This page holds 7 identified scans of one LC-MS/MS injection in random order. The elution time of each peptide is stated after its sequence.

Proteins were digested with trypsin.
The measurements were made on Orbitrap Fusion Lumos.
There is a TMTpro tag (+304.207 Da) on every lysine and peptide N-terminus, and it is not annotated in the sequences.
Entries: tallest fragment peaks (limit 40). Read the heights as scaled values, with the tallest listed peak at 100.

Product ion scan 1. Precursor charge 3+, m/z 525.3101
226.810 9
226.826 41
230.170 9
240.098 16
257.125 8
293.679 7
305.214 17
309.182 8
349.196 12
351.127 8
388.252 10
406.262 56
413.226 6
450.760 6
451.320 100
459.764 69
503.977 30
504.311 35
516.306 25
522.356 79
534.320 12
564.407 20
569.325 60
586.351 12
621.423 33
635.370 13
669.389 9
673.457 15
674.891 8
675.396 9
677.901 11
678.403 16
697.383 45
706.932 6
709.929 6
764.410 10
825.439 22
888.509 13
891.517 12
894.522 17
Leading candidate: TYQQQVAK
P(correct): 0.99
Peak assignments: internal QQ at 257.125, intact tag at 305.214, b1 at 406.262, y1 at 451.320, y2 at 522.356, b2 at 569.325, y3 at 621.423, a3 at 669.389, b3 at 697.383, b4 at 825.439
Eluted at 42.7 min

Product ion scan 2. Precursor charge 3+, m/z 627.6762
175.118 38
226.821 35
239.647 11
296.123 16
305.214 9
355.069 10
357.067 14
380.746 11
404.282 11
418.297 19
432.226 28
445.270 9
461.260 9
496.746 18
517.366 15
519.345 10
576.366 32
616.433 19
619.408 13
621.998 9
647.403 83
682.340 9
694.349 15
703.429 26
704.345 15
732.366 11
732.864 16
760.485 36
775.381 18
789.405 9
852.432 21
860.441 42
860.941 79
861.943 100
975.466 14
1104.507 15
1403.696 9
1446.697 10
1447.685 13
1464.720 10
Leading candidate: LTGALEEAANEFRR
P(correct): 0.99
Peak assignments: y1 at 175.118, y3^2 at 239.647, intact tag at 305.214, b1 at 418.297, y7^2 at 432.226, y3-NH3 at 461.260, y8^2 at 496.746, b2 at 519.345, b3 at 576.366, a4 at 619.408, prec-NH3^3 at 621.998, b4 at 647.403, y5-NH3 at 704.345, y13^2 at 732.366, y13^2 isotope at 732.864, b5 at 760.485, y6-NH3 at 775.381, y8-NH3 at 975.466, y9-NH3 at 1104.507, y13-NH3 at 1446.697
Eluted at 81.2 min

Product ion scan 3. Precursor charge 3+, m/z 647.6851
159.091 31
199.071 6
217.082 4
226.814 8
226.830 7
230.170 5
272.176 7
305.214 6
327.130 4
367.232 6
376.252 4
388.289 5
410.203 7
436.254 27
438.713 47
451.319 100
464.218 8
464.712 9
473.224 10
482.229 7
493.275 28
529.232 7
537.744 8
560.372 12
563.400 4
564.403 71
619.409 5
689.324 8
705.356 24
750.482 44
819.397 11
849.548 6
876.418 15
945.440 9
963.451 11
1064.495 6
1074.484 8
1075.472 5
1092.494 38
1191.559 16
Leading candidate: MGPDNGSEVWLK
P(correct): 0.99
Peak assignments: immonium W at 159.091, internal SE-H2O at 199.071, internal SE at 217.082, intact tag at 305.214, internal PDN at 327.130, y3-NH3^2 at 367.232, b1 at 436.254, y1 at 451.319, b2 at 493.275, y2 at 564.403, b4 at 705.356, y3 at 750.482, b5 at 819.397, y4 at 849.548, b6 at 876.418, b7-H2O at 945.440, b7 at 963.451, a8 at 1064.495, b8-H2O at 1074.484, b8-NH3 at 1075.472, b8 at 1092.494, b9 at 1191.559
Eluted at 72.9 min

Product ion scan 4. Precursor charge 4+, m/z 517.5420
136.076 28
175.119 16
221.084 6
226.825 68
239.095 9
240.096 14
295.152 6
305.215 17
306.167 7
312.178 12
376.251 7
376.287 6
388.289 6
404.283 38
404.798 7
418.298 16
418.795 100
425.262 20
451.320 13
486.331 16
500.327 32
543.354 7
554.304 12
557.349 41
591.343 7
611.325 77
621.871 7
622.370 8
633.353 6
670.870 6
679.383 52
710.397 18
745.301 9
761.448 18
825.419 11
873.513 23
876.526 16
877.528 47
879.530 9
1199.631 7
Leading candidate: VKYNEDVGELHR
P(correct): 0.99
Peak assignments: immonium Y at 136.076, y1 at 175.119, y2-NH3 at 295.152, intact tag at 305.215, y5^2 at 306.167, y2 at 312.178, a1 at 376.287, b1 at 404.283, b2^2 at 418.795, y3 at 425.262, b3^2 at 500.327, y4 at 554.304, b4^2 at 557.349, y5 at 611.325, b5^2 at 621.871, b5^2 isotope at 622.370, b6-NH3^2 at 670.870, b6^2 at 679.383, y6 at 710.397, y7 at 825.419
Eluted at 47.6 min

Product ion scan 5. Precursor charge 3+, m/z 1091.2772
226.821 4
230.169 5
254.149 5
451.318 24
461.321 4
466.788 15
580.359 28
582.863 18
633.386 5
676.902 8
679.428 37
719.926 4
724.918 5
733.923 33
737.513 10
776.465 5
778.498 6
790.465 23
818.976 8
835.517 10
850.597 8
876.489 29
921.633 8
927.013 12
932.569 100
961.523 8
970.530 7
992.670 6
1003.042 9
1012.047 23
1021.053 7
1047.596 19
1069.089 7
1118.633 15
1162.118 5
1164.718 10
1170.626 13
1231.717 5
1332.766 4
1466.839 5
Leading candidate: KIAAGDTSNLGDTSTLADPGVVEK
P(correct): 0.99
Peak assignments: internal PGV at 254.149, y1 at 451.318, b3^2 at 461.321, y6^2 at 466.788, y2 at 580.359, b6^2 at 582.863, b7^2 at 633.386, b8^2 at 676.902, y3 at 679.428, b9-H2O^2 at 724.918, b9^2 at 733.923, b1 at 737.513, y4 at 778.498, b10^2 at 790.465, b11^2 at 818.976, y5 at 835.517, b2 at 850.597, b12^2 at 876.489, b3 at 921.633, b13^2 at 927.013, y6 at 932.569, b14-H2O^2 at 961.523, b14^2 at 970.530, b4 at 992.670, b15-H2O^2 at 1012.047, b15^2 at 1021.053, y7 at 1047.596, b16-NH3^2 at 1069.089, y8 at 1118.633, b18-NH3^2 at 1162.118, b6 at 1164.718, b18^2 at 1170.626, y9 at 1231.717, y10 at 1332.766, b9 at 1466.839
Eluted at 66.6 min

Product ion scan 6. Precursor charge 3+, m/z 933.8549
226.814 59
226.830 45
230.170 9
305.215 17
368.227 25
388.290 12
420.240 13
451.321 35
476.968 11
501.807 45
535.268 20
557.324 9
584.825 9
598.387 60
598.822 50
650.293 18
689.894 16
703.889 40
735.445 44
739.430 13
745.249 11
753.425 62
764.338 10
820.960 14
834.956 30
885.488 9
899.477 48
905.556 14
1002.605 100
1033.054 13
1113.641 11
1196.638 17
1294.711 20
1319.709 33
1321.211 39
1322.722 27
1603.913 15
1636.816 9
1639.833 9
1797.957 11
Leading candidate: DDDNKPLVYEPGLHFK
P(correct): 0.99
Peak assignments: intact tag at 305.215, y3^2 at 368.227, b1 at 420.240, y1 at 451.321, y6^2 at 501.807, b2 at 535.268, y7-H2O^2 at 557.324, y2 at 598.387, b5^2 at 598.822, b3 at 650.293, b7^2 at 703.889, y3 at 735.445, b8^2 at 753.425, b4 at 764.338, b9^2 at 834.956, b10^2 at 899.477, y5 at 905.556, y6 at 1002.605, b13^2 at 1033.054, y7-H2O at 1113.641, b5 at 1196.638, y8 at 1294.711, y11 at 1603.913, b10 at 1797.957
Eluted at 69.4 min

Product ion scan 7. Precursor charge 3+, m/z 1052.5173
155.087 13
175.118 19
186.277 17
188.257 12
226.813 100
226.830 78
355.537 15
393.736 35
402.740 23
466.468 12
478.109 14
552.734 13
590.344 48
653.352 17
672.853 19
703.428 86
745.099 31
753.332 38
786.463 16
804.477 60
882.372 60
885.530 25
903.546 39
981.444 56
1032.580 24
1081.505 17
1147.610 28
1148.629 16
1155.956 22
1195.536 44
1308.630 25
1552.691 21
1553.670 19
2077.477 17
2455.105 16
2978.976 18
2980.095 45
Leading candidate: EGVITVEDGTGLQDELDVVEGMQFDR
P(correct): 0.99
Peak assignments: y1 at 175.118, b3 at 590.344, b4 at 703.428, y6 at 753.332, b5-H2O at 786.463, b5 at 804.477, y7 at 882.372, b6-H2O at 885.530, b6 at 903.546, y8 at 981.444, b7 at 1032.580, b8 at 1147.610, y10 at 1195.536, y11 at 1308.630, y13 at 1552.691
Eluted at 88.3 min